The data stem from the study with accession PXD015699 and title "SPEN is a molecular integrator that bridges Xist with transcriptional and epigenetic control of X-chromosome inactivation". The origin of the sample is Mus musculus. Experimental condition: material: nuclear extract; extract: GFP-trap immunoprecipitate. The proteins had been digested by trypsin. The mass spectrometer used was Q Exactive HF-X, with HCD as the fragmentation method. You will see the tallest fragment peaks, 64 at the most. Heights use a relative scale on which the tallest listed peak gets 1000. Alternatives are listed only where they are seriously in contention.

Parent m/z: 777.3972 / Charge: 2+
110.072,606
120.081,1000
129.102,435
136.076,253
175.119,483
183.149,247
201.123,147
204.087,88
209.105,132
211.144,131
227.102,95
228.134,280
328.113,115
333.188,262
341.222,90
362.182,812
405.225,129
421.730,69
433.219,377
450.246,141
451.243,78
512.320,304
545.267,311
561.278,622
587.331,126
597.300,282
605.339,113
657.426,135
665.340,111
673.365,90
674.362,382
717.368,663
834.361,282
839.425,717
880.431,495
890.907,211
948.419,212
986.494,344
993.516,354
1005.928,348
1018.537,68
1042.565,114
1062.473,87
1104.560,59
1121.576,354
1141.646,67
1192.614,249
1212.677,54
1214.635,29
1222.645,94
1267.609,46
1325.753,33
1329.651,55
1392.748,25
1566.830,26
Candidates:
* [-17.0265]-QLHAQLYPTWSAR, 0.99
Elemental formula: C72H104N20O19
Calculated monoisotopic mass: 1552.7787 Da
Mass error: +0.8 ppm
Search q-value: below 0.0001
From protein: Transcription factor 7-like 1 (Tcf7l1, Q9Z1J1)
Protein positions: 400-412
Taxon: Mus musculus
Residues the ladder does not order: Q1-L2, P8-W10, S11-A12
Peak assignments:
mz,ion
362.182,b3+
717.368,y6+
561.278,b5+
110.072,imm. H
880.431,y7+
175.119,y1+
674.362,b6+
433.219,b4+
993.516,y8+
1121.576,y9+
333.188,y3+
136.076,imm. Y
1192.614,y10+
450.246,LHAQ internal
209.105,HA internal
405.225,a4+
665.340,y11++